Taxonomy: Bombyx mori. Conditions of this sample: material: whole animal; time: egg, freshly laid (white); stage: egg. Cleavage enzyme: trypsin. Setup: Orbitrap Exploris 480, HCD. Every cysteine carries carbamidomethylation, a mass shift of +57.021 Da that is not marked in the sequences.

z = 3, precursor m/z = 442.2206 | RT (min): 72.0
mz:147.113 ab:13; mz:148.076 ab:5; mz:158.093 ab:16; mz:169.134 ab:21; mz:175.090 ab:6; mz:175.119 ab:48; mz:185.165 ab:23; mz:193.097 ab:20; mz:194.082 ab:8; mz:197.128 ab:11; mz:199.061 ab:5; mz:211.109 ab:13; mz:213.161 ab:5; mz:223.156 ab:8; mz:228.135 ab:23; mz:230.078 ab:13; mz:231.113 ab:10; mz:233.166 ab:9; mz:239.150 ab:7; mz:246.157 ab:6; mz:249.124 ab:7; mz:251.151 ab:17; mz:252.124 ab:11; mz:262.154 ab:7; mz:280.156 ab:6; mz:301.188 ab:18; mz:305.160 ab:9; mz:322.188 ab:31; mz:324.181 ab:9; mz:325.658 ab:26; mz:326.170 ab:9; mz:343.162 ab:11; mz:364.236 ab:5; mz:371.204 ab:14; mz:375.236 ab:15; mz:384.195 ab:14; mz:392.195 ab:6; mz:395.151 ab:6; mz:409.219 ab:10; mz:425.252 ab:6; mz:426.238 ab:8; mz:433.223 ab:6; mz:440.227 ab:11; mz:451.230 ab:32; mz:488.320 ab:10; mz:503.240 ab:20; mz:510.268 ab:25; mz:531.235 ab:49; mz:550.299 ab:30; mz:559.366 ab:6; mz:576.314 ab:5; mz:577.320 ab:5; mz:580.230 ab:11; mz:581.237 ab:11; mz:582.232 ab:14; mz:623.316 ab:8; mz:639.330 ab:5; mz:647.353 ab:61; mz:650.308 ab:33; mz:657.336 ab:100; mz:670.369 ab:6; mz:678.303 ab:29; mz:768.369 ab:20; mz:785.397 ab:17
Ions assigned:
m/z 158.09: y1-NH3
m/z 175.12: y1
m/z 239.15: b2-NH3
m/z 305.16: y2-NH3
m/z 322.19: y2
m/z 324.18: y5++
m/z 326.17: int(PVE)
m/z 371.20: b3
m/z 433.22: y3-H2O
m/z 451.23: y3
m/z 503.24: a4
m/z 531.24: b4
m/z 550.30: y4
m/z 647.35: y5
m/z 650.31: a5
m/z 678.30: b5
Putative peptide: VRDCFPVEFR
Est. probability: 99%
Modified residues: only the fixed ones
Calculated monoisotopic mass: 1323.6394 Da
Share of listed intensity explained: 39%
Bond coverage: 7 of 9
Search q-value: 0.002
Peptide ends: one end was not made by the enzyme
Order not shown by the fragments: V1-D3